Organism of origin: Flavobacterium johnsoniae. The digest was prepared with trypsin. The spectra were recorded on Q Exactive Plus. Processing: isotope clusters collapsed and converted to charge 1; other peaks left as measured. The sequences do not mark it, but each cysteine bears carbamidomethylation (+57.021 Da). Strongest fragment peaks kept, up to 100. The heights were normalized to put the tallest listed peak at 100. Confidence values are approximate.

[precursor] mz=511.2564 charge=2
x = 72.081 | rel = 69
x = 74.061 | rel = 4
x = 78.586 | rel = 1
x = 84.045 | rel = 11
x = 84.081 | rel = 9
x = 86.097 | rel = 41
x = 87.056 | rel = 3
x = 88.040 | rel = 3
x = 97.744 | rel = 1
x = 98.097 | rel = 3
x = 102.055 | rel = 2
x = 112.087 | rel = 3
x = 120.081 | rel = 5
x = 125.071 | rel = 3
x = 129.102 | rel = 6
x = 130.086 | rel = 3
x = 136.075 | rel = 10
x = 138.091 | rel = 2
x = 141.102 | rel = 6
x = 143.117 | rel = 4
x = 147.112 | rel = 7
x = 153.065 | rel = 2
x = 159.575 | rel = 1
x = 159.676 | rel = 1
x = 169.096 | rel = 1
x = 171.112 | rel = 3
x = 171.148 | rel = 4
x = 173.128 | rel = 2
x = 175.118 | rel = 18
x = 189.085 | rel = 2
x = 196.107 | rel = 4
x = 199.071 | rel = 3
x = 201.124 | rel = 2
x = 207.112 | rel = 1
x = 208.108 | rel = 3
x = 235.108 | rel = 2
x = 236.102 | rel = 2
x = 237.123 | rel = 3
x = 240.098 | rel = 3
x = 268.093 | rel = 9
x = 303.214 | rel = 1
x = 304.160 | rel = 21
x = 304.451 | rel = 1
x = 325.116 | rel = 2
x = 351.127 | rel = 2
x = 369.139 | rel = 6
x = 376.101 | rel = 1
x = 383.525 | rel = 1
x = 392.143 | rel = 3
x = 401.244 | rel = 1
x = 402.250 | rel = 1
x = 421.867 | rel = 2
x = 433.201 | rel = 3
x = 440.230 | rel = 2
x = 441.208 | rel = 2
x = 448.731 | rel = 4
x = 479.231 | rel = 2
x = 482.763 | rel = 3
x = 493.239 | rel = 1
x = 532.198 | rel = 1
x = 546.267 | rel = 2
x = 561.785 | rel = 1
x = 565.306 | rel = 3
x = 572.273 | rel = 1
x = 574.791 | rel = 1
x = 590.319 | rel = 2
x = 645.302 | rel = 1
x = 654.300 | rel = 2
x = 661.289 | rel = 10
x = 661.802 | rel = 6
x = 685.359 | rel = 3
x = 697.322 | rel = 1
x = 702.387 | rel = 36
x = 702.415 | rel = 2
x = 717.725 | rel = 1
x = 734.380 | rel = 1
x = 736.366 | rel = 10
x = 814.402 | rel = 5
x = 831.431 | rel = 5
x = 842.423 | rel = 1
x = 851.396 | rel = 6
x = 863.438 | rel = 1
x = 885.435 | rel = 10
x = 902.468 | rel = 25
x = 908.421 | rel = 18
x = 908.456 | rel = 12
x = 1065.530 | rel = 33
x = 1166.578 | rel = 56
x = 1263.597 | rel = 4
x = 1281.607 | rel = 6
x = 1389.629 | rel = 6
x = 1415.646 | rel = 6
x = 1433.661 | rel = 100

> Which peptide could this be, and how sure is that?
LGDGNYNIR (99%)

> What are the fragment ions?
Imm-L/I = 86.097, Imm-N = 87.056, Imm-D = 88.040, Imm-R-NH3 = 112.087, Imm-Y = 136.075, a2 = 143.117, b2 = 171.112, y1 = 175.118, y3 = 402.250, y4 = 565.306, y6 = 736.366, y7 = 851.396, y8 = 908.421

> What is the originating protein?
Gliding motility-associated C-terminal domain-containing protein (SAMN05444388_10513, A0A1M5NHH2), residues 435 to 443.